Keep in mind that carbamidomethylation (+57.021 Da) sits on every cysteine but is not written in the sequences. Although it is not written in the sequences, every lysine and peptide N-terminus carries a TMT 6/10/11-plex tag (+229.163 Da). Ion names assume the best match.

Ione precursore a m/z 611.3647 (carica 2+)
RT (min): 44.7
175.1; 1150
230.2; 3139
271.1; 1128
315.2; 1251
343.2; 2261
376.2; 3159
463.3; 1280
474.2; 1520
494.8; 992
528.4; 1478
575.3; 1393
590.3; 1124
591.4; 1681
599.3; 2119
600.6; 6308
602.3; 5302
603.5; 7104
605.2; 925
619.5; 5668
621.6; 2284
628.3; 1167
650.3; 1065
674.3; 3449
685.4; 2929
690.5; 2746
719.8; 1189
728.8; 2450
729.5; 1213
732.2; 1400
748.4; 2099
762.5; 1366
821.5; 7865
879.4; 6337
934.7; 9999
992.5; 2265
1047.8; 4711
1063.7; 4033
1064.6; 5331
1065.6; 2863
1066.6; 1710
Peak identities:
175.1: y1+
271.1: y2-NH3+
315.2: a1+
343.2: b1+
474.2: b2+
575.3: a3+
602.3: precursor-H2O++
603.5: b3+
619.5: y5+
674.3: b4+
748.4: y6+
821.5: b5+
879.4: y7+
934.7: b6+
1047.8: b7+
Suggested sequence: LMEAFILR (prob. 0.99)
Share of listed intensity explained: 52%
Backbone bonds with an ion: 7 of 7
Organism: Homo sapiens
Measured neutral mass: 1220.715 Da
Residues whose order the peaks leave open: none

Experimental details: Sample species: Homo sapiens. Sample conditions: material: cell line lysate. Proteins were subjected to digestion with trypsin. Measured on Orbitrap Fusion (CID). Fragment masses are of low resolution, good to about 0.5 m/z.